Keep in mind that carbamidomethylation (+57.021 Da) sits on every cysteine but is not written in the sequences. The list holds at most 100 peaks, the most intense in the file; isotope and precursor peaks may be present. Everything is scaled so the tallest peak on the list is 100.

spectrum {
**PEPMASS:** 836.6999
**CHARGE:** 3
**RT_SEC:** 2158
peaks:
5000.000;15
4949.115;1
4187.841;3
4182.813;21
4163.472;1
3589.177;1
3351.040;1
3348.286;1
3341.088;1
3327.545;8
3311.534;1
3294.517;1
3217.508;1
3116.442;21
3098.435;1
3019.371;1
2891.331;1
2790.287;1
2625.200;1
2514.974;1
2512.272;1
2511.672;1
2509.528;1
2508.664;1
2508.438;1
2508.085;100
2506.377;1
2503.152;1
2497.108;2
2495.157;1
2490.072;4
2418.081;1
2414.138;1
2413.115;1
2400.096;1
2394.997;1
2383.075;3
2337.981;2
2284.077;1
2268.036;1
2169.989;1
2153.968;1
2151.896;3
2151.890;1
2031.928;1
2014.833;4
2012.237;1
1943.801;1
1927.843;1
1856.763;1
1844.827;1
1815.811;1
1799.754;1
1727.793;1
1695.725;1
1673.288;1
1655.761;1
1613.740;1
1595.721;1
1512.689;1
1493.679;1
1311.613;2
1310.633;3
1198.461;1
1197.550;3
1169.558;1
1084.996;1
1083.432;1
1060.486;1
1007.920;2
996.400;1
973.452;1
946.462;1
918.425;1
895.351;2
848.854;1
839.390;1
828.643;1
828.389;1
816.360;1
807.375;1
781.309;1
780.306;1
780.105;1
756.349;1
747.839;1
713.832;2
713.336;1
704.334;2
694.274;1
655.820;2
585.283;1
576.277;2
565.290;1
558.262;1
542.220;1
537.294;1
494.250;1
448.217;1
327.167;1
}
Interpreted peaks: y6 at 694.274 | y9 +GGS at 895.351 | y10 +T at 996.400 | y11 +S at 1083.432 | y11^2+ at 542.220 | y12 +D at 1198.461 | y17 at 1799.754 | y18 +G at 1856.763 | y19 +S at 1943.801 | y20 +A at 2014.833 | y20^2+ at 1007.920 | y21 +H at 2151.896 | y22 +W at 2337.981 | y23 +G at 2394.997 | b4 at 494.250 | b5 +A at 565.290 | b9 at 973.452 | b10 +S at 1060.486 | b11 +H at 1197.550 | b12 +I at 1310.633 | b12^2+ at 655.820 | b13^2+ +D at 713.336 | b14 +S at 1512.689 | b15 +T at 1613.740 | b15^2+ at 807.375 | b17 +GG at 1727.793 | b13-H2O^2+ at 704.334 | b14-H2O^2+ at 747.839 | b15-H2O at 1595.721 | a5 at 537.294 | a11 at 1169.558 | precursor at 2508.085 | b13^2+ M+1 at 713.832
First choice: LGWHASGTYSHIDSTGGSNGGCMR
Match probability: 0.45
Also possible: LGWHASGTYSHLDSTGGSNGGCMR - 0.45

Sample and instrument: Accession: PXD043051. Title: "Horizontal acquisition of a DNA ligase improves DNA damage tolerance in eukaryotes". The sample comes from Adineta vaga. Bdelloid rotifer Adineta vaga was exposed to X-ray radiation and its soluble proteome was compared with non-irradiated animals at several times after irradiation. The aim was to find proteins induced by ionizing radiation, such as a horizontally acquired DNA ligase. Sample conditions: material: whole animal soluble protein extract. The digestion used trypsin. The instrument was timsTOF Pro.